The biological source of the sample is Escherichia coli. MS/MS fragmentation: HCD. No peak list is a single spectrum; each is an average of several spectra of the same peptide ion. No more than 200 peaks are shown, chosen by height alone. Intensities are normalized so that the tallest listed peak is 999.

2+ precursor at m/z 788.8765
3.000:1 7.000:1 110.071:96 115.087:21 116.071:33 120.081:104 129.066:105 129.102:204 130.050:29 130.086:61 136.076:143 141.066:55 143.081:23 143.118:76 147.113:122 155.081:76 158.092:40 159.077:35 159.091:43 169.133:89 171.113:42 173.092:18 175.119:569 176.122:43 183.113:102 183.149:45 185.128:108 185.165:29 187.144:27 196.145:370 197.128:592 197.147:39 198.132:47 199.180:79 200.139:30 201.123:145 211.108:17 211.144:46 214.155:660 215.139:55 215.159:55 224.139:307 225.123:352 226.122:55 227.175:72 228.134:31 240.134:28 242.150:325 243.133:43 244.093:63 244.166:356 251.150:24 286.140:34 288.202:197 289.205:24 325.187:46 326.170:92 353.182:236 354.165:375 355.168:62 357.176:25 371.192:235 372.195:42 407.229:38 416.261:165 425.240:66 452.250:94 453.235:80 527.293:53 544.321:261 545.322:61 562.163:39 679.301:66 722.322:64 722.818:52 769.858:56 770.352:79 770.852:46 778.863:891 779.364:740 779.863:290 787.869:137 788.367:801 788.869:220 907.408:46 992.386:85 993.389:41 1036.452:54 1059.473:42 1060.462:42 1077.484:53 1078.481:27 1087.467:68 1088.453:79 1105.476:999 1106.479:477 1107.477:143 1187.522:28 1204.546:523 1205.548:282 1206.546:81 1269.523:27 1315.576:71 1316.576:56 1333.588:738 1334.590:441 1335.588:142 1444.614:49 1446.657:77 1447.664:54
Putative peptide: QLEVCEDICQQIR, near certain
Mods: none
Formula: C64H109N19O23S2
Theoretical neutral mass: 1575.7385 Da
Bonds covered: 6 of 12
Source protein: Phospho-2-dehydro-3-deoxyheptonate aldolase, Trp-sensitive (aroH, P00887)
Location: 277-289
Organism: Escherichia coli
Residues whose order the peaks leave open: Q1-L2, V4-C9
Annotated peaks: 158.092 (y1-NH3), 175.119 (y1), 176.122 (y1 isotope), 214.155 (a2), 215.159 (a2 isotope), 224.139 (b2-H2O), 225.123 (b2-NH3), 226.122 (b2-NH3 isotope), 242.150 (b2), 288.202 (y2), 289.205 (y2 isotope), 353.182 (b3-H2O), 354.165 (b3-NH3), 355.168 (b3-NH3 isotope), 371.192 (b3), 372.195 (b3 isotope), 416.261 (y3), 452.250 (b4-H2O), 453.235 (b4-NH3), 527.293 (y4-NH3), 544.321 (y4), 545.322 (y4 isotope), 788.869 (p^2+)